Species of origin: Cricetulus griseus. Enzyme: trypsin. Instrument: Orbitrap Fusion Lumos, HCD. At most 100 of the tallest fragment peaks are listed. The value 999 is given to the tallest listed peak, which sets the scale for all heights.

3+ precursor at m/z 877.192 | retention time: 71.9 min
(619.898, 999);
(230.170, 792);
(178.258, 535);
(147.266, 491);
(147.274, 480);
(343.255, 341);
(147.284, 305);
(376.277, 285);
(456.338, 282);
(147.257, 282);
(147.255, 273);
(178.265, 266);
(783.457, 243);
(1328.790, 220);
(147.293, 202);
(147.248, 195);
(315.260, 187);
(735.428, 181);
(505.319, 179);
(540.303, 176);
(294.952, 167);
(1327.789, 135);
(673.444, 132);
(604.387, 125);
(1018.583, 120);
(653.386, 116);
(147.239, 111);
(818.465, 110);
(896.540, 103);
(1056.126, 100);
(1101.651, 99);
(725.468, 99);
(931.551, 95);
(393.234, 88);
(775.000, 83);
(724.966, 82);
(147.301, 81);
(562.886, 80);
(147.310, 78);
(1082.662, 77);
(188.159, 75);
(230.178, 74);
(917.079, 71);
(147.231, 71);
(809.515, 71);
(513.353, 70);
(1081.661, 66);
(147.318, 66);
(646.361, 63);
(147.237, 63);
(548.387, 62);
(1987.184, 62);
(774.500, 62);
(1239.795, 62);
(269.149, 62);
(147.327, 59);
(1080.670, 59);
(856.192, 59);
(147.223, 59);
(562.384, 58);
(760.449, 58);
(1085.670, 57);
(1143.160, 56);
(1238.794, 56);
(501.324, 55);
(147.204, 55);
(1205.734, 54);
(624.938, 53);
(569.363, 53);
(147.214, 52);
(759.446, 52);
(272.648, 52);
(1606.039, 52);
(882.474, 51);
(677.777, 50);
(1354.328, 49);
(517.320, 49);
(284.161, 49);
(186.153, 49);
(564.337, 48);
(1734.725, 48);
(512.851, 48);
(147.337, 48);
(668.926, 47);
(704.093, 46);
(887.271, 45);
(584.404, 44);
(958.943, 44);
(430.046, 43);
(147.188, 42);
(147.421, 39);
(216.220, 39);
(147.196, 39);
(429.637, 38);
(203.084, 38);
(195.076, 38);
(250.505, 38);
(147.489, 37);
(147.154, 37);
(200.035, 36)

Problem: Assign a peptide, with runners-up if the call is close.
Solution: [TMT6plex]-ILPNK[TMT6plex]VDPLVSLM[Oxidation]MVEK[TMT6plex] (high, 98%)

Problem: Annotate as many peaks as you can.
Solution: {"y1": 376.277, "y2": 505.319, "y3": 604.387, "y4": 735.428, "b1": 343.255, "b2": 456.338, "b5^2+": 512.851, "b6^2+": 562.384, "b7": 1238.794, "b7^2+": 619.898, "b9^2+": 724.966, "b10^2+": 774.500, "y5-64": 818.465, "y6-64": 931.551, "y7-64": 1018.583, "y10-64": 1327.789, "a1": 315.260, "int. PNK[TMT6plex]": 569.363, "int. PNK[TMT6plex]VD": 783.457, "cleaved tag": 230.170, "b6^2+ 13C": 562.886, "b9^2+ 13C": 725.468, "b10^2+ 13C": 775.000, "b7 13C": 1239.795, "y10-64 13C": 1328.790}

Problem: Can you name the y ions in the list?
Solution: y1, y2, y3 and y4.

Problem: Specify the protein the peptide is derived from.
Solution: 26S protease regulatory subunit 8 (I79_008315, G3HCU8), residues 143 to 159; the same sequence is also encoded elsewhere (other genes: 1).

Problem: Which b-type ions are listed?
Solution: b1, b2, b5, b6, b7, b9 and b10.

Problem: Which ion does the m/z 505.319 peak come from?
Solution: The signal at m/z 505.319 corresponds to y2, namely the last 2 residues (EK), charge 1+.